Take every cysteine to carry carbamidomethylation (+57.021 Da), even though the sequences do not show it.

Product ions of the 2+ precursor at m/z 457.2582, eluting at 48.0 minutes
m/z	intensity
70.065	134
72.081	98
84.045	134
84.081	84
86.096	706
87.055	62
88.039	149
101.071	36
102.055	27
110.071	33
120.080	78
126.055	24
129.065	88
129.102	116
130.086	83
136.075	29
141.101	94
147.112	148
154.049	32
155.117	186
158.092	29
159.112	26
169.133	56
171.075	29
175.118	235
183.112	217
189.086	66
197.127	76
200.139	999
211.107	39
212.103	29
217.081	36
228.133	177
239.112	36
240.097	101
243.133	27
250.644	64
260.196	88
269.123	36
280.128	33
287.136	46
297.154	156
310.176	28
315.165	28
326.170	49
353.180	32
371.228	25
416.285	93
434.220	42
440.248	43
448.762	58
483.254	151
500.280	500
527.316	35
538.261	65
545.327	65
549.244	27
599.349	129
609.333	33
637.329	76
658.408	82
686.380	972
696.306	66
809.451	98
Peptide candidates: {"NISVPVER": "99%"}
Formula: C39H68N12O13
Calculated mass: 912.5029 Da
Bonds covered: 4 of 7
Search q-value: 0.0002
Organism: Mytilus edulis
Neutral mass: 912.502 Da
Stretches of unproven order: N1-I2, P5-E7
Identified fragments: Imm-P = 70.065 | Imm-V = 72.081 | Imm-E-H2O = 84.045 | Imm-L/I = 86.096 | a1 = 87.055 | Imm-E = 102.055 | y1-NH3 = 158.092 | internal-VP-CO = 169.133 | y1 = 175.118 | internal-VP = 197.127 | a2 = 200.139 | b2-NH3 = 211.107 | b2 = 228.133 | y4^2 = 250.644 | y2-NH3 = 287.136 | b3-H2O = 297.154 | b3 = 315.165 | internal-PVE = 326.170 | y4-NH3 = 483.254 | y4 = 500.280 | y5 = 599.349 | y6 = 686.380

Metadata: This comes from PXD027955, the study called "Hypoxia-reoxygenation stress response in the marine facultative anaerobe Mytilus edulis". Species of origin: Mytilus edulis. Experimental condition: material: digestive gland mitochondria; extract: phosphoprotein enrichment; treatment: normoxic control. enzyme=trypsin. MS used: Q Exactive.